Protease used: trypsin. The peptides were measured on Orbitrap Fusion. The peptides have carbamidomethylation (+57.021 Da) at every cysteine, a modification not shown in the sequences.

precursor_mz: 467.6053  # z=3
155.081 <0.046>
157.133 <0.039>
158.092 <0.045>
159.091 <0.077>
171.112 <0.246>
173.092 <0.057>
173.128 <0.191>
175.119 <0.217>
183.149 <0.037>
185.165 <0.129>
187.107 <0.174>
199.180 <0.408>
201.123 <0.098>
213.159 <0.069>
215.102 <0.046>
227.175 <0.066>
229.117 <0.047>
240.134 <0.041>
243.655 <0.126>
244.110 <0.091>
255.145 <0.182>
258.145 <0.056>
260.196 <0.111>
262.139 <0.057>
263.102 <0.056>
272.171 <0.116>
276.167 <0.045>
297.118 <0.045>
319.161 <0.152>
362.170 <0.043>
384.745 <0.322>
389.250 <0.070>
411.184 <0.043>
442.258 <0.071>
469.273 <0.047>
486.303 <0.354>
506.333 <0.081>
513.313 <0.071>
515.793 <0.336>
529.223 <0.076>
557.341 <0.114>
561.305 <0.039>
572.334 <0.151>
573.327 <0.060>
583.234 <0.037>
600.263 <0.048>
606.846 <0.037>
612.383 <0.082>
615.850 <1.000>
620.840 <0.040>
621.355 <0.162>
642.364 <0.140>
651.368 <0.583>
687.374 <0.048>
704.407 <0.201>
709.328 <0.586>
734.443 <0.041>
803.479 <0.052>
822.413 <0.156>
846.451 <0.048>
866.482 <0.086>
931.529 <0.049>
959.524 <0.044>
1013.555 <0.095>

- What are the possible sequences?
  VASLFDRVQLPR (prob. 99%)

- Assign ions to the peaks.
  - y10++, 615.850
- y11++, 651.368
- y8++, 515.793
- y6++, 384.745
- b2+, 171.112
- y1+, 175.119
- int. SL-CO, 173.128
- y2-NH3+, 255.145
- y9++, 572.334
- y11-H2O++, 642.364
- y2+, 272.171
- int. SL, 201.123
- y8-NH3+, 1013.555
- y7-NH3+, 866.482
- y5+, 612.383
- y4+, 513.313
- y7++, 442.258
- b3+, 258.145
- int. FD, 263.102
- y1-NH3+, 158.092
- b3-H2O+, 240.134
- y10-H2O++, 606.846

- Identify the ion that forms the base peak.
  m/z 615.850 is due to y10++, that is, the last 10 residues (SLFDRVQLPR), charge 2+.

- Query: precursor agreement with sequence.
  Theory gives m/z 467.6051; the error is then +0.3 ppm.